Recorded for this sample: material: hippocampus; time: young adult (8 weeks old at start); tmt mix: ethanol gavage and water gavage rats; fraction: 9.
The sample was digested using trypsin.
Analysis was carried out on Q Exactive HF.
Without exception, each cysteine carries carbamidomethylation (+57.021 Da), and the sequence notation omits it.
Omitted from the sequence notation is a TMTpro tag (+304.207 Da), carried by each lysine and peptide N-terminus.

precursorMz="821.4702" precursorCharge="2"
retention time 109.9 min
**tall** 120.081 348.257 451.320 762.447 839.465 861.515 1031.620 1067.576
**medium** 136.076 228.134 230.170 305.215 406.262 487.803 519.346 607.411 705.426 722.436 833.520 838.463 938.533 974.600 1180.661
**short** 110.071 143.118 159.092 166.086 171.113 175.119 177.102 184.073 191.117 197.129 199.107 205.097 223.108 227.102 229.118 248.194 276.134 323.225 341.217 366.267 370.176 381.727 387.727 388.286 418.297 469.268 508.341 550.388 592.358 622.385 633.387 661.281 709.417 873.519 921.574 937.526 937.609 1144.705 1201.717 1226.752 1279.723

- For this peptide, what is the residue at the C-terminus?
  Phenylalanine, symbol F.

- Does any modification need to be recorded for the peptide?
  Nope.

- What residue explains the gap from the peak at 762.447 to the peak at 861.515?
  The two peaks differ by 99.068; this matches valine (V), residue mass 99.068.

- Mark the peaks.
  861.515 is b5; 762.447 is b4; 1031.620 is b7; 120.081 is immonium F; 519.346 is b2; 974.600 is b6; 705.426 is b3; 228.134 is internal GLG; 406.262 is b1; 833.520 is a5; 305.215 is whole tag; 223.108 is y2; 171.113 is internal LG; 205.097 is y2-18; 166.086 is y1; 370.176 is y3; 276.134 is internal GAF; 1144.705 is b8; 159.092 is immonium W; 1201.717 is b9; 143.118 is internal LG-28; 341.217 is internal LGLG

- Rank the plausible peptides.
  TIWGVLGLGAFGF (very high, 99%)

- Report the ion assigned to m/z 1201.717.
  At m/z 1201.717 the ion is b9, which denotes the first 9 residues (TIWGVLGLG), charge 1+.

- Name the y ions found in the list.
  y1, y2 and y3.

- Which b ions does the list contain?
  b1, b2, b3, b4, b5, b6, b7, b8 and b9.

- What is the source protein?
  3'(2'),5'-bisphosphate nucleotidase 1 (Bpnt1, Q9Z1N4), residues 168 to 180.